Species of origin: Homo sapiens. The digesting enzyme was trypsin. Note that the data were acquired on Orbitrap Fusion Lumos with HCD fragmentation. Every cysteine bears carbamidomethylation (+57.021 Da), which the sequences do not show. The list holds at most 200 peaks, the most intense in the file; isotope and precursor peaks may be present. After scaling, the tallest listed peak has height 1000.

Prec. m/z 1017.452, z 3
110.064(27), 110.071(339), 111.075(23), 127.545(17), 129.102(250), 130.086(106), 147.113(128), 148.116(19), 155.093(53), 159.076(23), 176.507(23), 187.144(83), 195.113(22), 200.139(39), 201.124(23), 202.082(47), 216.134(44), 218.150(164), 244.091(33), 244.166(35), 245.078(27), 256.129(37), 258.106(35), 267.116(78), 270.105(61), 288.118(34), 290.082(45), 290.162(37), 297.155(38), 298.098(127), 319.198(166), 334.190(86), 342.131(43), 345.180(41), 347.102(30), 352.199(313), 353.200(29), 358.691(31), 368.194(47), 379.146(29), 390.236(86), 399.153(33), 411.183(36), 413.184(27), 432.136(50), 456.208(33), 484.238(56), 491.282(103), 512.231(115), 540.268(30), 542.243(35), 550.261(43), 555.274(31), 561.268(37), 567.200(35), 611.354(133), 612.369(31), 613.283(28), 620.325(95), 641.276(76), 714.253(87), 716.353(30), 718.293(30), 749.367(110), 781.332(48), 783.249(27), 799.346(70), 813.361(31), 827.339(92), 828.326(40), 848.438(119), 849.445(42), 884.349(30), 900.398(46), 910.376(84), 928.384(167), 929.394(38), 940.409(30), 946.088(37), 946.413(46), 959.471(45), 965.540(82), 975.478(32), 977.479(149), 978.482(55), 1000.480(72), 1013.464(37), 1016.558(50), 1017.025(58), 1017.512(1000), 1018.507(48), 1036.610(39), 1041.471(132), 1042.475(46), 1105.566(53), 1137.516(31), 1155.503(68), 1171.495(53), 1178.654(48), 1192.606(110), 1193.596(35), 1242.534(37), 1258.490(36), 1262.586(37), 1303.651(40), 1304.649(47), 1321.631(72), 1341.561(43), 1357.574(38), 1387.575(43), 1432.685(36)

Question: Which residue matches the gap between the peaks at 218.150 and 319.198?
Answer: The match is threonine (T): gap 101.048, residue mass 101.048.

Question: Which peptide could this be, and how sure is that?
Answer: TLHCEGTEINSDDEQESKEVEETATAK (0.99)

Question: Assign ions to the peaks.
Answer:
ion	m/z
immonium H	110.071
immonium H iso1	111.075
y1-18	129.102
y1-17	130.086
y1	147.113
y1 iso1	148.116
int GT	159.076
a2	187.144
y2-18	200.139
y2-17	201.124
int NS	202.082
int SK	216.134
y2	218.150
int DE	245.078
int EQ	258.106
int EGT	288.118
int CE	290.082
int HC	298.098
y3	319.198
b3-18	334.190
int CEG	347.102
b3	352.199
b3 iso1	353.200
y4	390.236
int LHC	411.183
int NSDD	432.136
a4	484.238
y5	491.282
b4	512.231
y6	620.325
b5	641.276
y13-18^2	716.353
y7	749.367
b7-18	781.332
b7	799.346
y8	848.438
y8 iso1	849.445
b8-18	910.376
b8	928.384
b8 iso1	929.394
y9-18	959.471
y9	977.479
y9 iso1	978.482
b9	1041.471
b9 iso1	1042.475
y10	1105.566
b10	1155.503
y11	1192.606
b11	1242.534
y12-18	1303.651
y12-18 iso1	1304.649
y12	1321.631
y24-17^2	1341.561
b12	1357.574
y13-17	1432.685